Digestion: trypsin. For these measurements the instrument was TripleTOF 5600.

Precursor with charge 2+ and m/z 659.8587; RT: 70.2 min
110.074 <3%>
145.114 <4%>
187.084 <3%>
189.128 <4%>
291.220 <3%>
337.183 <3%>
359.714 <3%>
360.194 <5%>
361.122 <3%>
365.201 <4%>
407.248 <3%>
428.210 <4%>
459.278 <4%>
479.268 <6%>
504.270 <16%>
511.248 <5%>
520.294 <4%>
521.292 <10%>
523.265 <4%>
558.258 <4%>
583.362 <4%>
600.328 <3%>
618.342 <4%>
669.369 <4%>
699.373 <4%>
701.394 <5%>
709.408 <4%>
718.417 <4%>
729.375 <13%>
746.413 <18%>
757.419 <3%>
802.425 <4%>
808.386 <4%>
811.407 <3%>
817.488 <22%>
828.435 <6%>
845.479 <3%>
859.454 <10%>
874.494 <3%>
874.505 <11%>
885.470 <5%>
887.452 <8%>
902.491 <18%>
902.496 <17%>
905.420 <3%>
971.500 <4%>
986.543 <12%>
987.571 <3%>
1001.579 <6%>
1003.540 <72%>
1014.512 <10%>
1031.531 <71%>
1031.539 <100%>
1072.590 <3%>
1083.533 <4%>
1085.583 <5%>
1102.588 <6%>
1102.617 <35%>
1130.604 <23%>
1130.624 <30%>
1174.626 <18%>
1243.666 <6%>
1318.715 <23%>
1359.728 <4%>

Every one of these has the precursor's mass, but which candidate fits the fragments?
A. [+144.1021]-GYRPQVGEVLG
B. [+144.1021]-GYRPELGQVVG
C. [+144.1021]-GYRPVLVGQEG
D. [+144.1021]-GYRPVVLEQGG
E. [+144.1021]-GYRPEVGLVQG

A

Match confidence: firm, 99%
Fragment ions: b2 365.201, b3-NH3 504.270, int. PQVGE 511.248, b3 521.292, b4-H2O 600.328, b4 618.342, y7 701.394, b5-NH3 729.375, b5 746.413, b6-NH3 828.435, b6 845.479, a7 874.505, b7-NH3 885.470, b7 902.496, a8 1003.540, b8-NH3 1014.512, b8 1031.539, a9 1102.617, b9 1130.604